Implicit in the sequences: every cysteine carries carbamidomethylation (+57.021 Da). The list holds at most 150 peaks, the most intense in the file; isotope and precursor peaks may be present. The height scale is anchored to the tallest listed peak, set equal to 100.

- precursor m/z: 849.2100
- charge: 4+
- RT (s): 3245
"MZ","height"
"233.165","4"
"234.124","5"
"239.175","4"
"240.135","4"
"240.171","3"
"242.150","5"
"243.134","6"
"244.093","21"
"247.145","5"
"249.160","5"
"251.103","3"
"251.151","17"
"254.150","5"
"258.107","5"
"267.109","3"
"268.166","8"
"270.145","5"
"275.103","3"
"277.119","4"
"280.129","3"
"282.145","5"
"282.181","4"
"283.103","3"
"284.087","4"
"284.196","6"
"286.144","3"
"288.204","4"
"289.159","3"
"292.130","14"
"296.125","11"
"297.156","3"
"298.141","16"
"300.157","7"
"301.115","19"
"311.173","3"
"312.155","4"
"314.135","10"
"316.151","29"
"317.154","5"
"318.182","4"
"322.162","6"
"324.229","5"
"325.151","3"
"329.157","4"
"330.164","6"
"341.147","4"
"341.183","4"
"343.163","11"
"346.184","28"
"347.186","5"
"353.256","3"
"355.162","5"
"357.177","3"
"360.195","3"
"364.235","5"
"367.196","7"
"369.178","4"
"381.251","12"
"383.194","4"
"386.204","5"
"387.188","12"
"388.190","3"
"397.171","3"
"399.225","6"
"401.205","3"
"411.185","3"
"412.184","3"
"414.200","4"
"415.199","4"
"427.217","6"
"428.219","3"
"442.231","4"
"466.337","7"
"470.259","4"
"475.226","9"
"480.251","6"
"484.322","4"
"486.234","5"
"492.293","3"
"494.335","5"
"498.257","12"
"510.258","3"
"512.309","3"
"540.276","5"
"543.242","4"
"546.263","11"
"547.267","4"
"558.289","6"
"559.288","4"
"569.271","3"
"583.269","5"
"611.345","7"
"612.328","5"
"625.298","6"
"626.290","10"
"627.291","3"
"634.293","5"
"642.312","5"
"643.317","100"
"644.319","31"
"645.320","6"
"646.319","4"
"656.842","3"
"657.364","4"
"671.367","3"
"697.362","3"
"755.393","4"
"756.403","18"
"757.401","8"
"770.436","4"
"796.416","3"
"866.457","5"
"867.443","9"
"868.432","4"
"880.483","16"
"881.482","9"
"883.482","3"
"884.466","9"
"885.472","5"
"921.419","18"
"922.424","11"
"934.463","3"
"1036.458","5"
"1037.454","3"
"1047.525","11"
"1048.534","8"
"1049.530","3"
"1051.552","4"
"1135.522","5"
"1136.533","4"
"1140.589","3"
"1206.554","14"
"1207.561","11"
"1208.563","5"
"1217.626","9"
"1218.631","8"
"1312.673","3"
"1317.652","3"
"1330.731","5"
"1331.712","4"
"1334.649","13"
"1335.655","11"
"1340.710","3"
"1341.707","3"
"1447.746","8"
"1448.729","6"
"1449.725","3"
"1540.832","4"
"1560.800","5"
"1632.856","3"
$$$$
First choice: DQGLEVLKQETAVVENVPILGLYQIPAEGGGR selected as M+1 - 85%
Mods: none
Theoretical neutral mass: 3391.7987 Da
Bonds covered: 19 of 31
Organism: Homo sapiens
Peak labels:
244.093  b2
258.107  AEG internal
280.129  PAE-18 internal
282.145  GLE-18 internal
282.181  IPA internal
283.103  b3-18
284.087  b3-17
284.196  ILG internal
289.159  y3
298.141  PAE internal
300.157  GLE internal
301.115  b3
311.173  NVP internal
322.162  y7^2+
324.229  PIL internal
325.151  VEN-18 internal
329.157  y4-17
343.163  VEN internal
346.184  y4
347.186  y4 isotope
355.162  PAEG internal
381.251  PILG internal
386.204  a4
397.171  b4-17
399.225  GLEV internal
401.205  ETAV internal
412.184  PAEGG internal
414.200  b4
442.231  VVEN internal
475.226  y5
494.335  PILGL internal
543.242  b5
546.263  y6
547.267  y6 isotope
625.298  y7-18
626.290  y7-17
627.291  y7-17 isotope
642.312  b6
643.317  y7
644.319  y7 isotope
645.320  y7 2nd isotope
646.319  y7 3rd isotope
656.842  b12^2+
697.362  b13-18^2+
755.393  b7
756.403  y8
757.401  y8 isotope
866.457  b8-17
867.443  y9-17
883.482  b8
884.466  y9
885.472  y9 isotope
1047.525  y10
1048.534  y10 isotope
1049.530  y10 2nd isotope
1140.589  b10
1217.626  y12
1218.631  y12 isotope
1312.673  b12
1540.832  y15

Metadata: The specimen is from Homo sapiens. The sample: material: urinary exosomes. Proteins were proteolysed with trypsin. Fragmentation type: HCD.